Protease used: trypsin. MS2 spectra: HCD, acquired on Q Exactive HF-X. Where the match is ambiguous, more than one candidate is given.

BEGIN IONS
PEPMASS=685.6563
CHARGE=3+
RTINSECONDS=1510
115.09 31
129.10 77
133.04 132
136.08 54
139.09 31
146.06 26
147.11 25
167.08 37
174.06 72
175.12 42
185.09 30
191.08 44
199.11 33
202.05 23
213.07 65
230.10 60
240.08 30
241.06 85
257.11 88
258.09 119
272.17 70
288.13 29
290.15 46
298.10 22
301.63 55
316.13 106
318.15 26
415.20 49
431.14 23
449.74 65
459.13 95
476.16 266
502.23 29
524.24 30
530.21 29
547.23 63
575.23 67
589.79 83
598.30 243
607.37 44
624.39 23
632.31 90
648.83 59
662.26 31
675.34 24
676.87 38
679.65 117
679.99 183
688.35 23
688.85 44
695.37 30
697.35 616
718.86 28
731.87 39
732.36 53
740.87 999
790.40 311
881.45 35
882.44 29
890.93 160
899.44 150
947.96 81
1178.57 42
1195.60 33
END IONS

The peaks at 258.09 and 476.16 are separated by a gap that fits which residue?
The spacing of 218.07 matches tryptophan (W) with dioxidation, whose residue mass is 218.07.

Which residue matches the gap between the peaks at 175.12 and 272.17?
Subtraction gives 97.05, which matches the residue mass of proline (P) (97.05).

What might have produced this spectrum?
1. C(+57.02)PW(+31.99)VSPTPAENC(+57.02)PVRPR	90%

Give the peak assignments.
133.04: a(1), 167.08: SP-H2O internal, 175.12: y(1), 185.09: SP internal, 199.11: PT internal, 230.10: a(2), 240.08: b(2)-H2O, 258.09: b(2), 272.17: y(2), 288.13: PW(+31.99)-CO internal, 290.15: W(+31.99)V-CO internal, 316.13: PW(+31.99) internal, 318.15: W(+31.99)V internal, 415.20: PW(+31.99)V internal, 449.74: y(7)^2, 476.16: b(3), 502.23: PW(+31.99)VS internal, 547.23: a(4), 575.23: b(4), 589.79: y(10)-NH3^2, 598.30: y(10)^2, 607.37: y(5)-NH3, 624.39: y(5), 632.31: y(16)^3, 648.83: y(11)^2, 662.26: b(5), 679.65: parent-H2O^3, 679.99: parent-NH3^3, 688.35: y(12)-H2O^2, 688.85: y(12)-NH3^2, 697.35: y(12)^2, 731.87: y(13)-H2O^2, 732.36: y(13)-NH3^2, 740.87: y(13)^2, 790.40: y(14)^2, 890.93: y(15)-NH3^2, 899.44: y(15)^2, 947.96: y(16)^2, 1178.57: y(10)-NH3, 1195.60: y(10)